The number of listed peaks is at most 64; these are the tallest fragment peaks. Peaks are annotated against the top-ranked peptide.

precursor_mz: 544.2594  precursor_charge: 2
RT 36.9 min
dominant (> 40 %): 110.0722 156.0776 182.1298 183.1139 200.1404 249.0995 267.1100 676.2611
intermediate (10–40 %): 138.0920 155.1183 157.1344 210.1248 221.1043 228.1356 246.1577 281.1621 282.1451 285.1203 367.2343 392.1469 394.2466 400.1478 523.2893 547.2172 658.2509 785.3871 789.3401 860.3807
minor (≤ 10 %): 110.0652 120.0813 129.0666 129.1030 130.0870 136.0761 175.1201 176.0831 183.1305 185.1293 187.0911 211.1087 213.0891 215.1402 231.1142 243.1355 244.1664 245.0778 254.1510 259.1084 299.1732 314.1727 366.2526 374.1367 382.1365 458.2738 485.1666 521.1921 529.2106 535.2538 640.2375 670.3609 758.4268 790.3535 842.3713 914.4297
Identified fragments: Imm-H 110.0722, Imm-F 120.0813, y1 156.0776, internal-AI-CO 157.1344, internal-AI 185.1293, a2 200.1404, b2-H2O 210.1248, b2-NH3 211.1087, internal-IE-CO 215.1402, b2 228.1356, internal-IE 243.1355, internal-DE 245.0778, y2-H2O 267.1100, b3-H2O 281.1621, b3-NH3 282.1451, y2 285.1203, b3 299.1732, internal-AIE 314.1727, internal-EFD-H2O 374.1367, y3-H2O 382.1365, internal-EFD 392.1469, b4-H2O 394.2466, y3 400.1478, internal-EFDE 521.1921, b5-H2O 523.2893, y4-H2O 529.2106, p-H2O²⁺ 535.2538, y4 547.2172, y5-H2O 658.2509, b6-H2O 670.3609, y5 676.2611, b7-H2O 785.3871, y6 789.3401, y7-H2O 842.3713, y7 860.3807, b8-H2O 914.4297
Candidate: QVAIEFDEH, confident, 99%
Molecular formula: C48H70N12O17 | Theoretical neutral mass: 1086.4982 Da | Matched intensity: 69% | Protein's organism: Homo sapiens | Order not shown by the fragments: Q1-V2

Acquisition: The biological material was derived from Homo sapiens. The fragments were produced by HCD.